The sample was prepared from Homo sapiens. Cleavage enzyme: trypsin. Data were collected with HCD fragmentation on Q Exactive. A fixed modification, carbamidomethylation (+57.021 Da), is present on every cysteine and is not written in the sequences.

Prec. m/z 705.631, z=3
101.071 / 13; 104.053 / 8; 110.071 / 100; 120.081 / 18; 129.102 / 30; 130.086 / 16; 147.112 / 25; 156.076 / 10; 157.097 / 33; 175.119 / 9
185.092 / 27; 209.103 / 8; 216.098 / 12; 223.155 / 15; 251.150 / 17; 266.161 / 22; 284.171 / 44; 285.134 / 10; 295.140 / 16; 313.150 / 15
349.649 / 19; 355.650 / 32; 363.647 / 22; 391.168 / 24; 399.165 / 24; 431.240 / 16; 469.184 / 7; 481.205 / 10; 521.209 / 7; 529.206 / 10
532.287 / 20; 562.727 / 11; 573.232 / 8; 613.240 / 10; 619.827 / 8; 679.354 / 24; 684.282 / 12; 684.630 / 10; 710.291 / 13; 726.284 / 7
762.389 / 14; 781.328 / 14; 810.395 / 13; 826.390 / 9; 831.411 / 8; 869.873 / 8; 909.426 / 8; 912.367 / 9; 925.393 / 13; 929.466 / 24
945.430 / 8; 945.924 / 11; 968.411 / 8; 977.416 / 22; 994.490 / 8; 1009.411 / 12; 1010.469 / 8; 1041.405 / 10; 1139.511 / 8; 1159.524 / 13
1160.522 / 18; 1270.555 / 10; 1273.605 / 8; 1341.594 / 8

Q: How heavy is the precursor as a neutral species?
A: 2113.871 Da. Working: subtract the proton mass 1.00728 from the m/z, then multiply by 3.

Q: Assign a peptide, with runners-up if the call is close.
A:
1. PSQMEHAMETM[Oxidation]M[Oxidation]FTFHK (good)

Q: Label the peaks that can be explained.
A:
ion	m/z
Imm-H	110.071
y2	284.171
a2	157.097
b6++	355.650
y1-H2O	129.102
b2	185.092
y1	147.112
b7++	391.168
y5	679.354
y16-CH4SO++	977.416
y2-H2O	266.161
y4	532.287
Imm-F	120.081
y3	431.240
b3-H2O	295.140
y1-NH3	130.086
b3	313.150
y6-CH4SO	762.389
b7	781.328
Imm-Q	101.071
b6	710.291
y16++	1009.411
SQ internal	216.098
b10-H2O++	562.727
FH internal	285.134
y10-CH4SO	1270.555
b9	1041.405
y6	826.390
b8	912.367
y8-CH4SO	1010.469
y7-CH4SO	909.426
y9-CH4SO	1139.511
HA internal	209.103
b5	573.232
y11-CH4SO	1341.594
Imm-M	104.053
MEHA internal	469.184
b9++	521.209

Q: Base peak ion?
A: At m/z 110.071 the ion is Imm-H, which denotes the immonium ion of histidine.

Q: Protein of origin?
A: Protein S100-A10 (S100A10, P60903), residues 2 to 18.